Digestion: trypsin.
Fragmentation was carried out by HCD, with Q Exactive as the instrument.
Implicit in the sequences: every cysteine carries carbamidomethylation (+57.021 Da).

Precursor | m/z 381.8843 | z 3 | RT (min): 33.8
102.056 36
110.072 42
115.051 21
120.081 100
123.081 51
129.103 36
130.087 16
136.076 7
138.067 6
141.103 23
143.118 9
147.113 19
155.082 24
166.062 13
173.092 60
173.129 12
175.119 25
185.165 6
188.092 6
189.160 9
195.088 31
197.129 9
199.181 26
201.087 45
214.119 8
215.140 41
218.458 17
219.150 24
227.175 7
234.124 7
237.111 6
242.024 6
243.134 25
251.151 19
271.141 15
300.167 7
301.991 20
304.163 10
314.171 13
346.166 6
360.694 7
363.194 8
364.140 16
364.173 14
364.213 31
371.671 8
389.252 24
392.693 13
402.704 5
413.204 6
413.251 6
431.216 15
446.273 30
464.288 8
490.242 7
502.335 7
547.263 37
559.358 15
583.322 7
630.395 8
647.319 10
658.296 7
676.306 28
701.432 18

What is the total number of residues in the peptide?
10 amino acid residues.

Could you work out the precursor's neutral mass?
Multiplying (m/z − 1.00728) by 3 gives a neutral mass of 1142.631 Da.

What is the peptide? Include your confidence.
{"AELEAALGK(gg)K": "99%"}

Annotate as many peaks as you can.
147.11 = y1 +K, 389.25 = y2 +K(gg), 446.27 = y3 +G, 559.36 = y4 +L, 630.40 = y5 +A, 701.43 = y6 +A, 201.09 = b2 +AE, 314.17 = b3 +L, 129.10 = y1-H2O, 130.09 = y1-NH3, 173.09 = a2, 413.25 = internal LGK(gg), 102.06 = imm(E)

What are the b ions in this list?
b2 and b3.

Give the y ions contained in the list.
y1, y2, y3, y4, y5 and y6.